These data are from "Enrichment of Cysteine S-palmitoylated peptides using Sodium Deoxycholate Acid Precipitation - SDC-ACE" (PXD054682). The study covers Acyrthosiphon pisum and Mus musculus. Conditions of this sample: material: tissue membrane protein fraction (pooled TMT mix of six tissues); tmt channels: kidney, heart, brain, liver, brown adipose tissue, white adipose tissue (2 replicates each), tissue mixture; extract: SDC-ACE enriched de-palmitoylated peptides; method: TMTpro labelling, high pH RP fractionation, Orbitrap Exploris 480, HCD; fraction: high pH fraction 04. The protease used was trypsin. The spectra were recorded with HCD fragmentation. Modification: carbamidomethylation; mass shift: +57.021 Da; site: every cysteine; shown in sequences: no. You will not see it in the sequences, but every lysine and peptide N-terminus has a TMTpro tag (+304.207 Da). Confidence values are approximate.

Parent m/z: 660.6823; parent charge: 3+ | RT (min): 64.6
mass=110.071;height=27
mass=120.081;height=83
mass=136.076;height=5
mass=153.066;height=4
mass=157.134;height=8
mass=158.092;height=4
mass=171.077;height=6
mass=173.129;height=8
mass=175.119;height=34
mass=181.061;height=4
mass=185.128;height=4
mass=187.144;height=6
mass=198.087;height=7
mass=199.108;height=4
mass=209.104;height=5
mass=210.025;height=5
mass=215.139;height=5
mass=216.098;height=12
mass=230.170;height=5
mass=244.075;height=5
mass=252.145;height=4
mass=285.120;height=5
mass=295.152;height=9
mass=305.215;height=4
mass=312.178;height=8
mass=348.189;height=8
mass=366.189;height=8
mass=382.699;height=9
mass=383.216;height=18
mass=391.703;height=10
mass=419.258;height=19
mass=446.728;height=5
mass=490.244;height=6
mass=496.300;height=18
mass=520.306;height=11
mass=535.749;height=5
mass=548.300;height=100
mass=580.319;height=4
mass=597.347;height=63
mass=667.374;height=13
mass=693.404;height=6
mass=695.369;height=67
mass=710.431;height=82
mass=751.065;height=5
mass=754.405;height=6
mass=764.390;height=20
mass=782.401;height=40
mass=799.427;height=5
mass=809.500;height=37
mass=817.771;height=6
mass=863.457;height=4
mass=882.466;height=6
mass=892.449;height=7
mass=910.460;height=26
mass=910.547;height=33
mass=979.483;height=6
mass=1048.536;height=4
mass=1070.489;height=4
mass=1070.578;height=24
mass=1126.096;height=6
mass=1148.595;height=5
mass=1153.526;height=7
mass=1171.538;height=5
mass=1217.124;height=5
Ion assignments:
- 548.30: b2
- 120.08: imm. F
- 710.43: y6
- 695.37: b3
- 597.35: y5
- 782.40: b4
- 809.50: y7
- 175.12: y1
- 910.55: y8
- 110.07: imm. H
- 910.46: b5
- 1070.58: y9
- 764.39: b4-H2O
- 419.26: b1
- 496.30: y4
- 383.22: y3
- 667.37: a3
- 216.10: internal SQ
- 520.31: a2
- 295.15: y2-NH3
- 312.18: y2
- 366.19: y3-NH3
- 157.13: internal IA-CO
- 892.45: b5-H2O
- 1153.53: b7-H2O
- 198.09: internal SQ-H2O
- 754.41: a4
- 882.47: a5
- 187.14: internal IT-CO
- 693.40: y6-NH3
- 209.10: internal AH
- 1171.54: b7
- 215.14: internal IT
- 185.13: internal IA
- 1070.49: b6
- 580.32: y5-NH3
- 158.09: y1-NH3
- 305.22: tag ion
Sequence: NEFSQCTVITIAHR - 0.99
Modifications: only the fixed ones
Molecular formula: C79[13C]7H139N23[15N]2O26S
Theoretical neutral mass: 1979.0219 Da
Precursor mass error: +1.6 ppm
Bonds covered: 13 of 13
Precursor neutral mass: 1979.025 Da
Residues the ladder does not order: none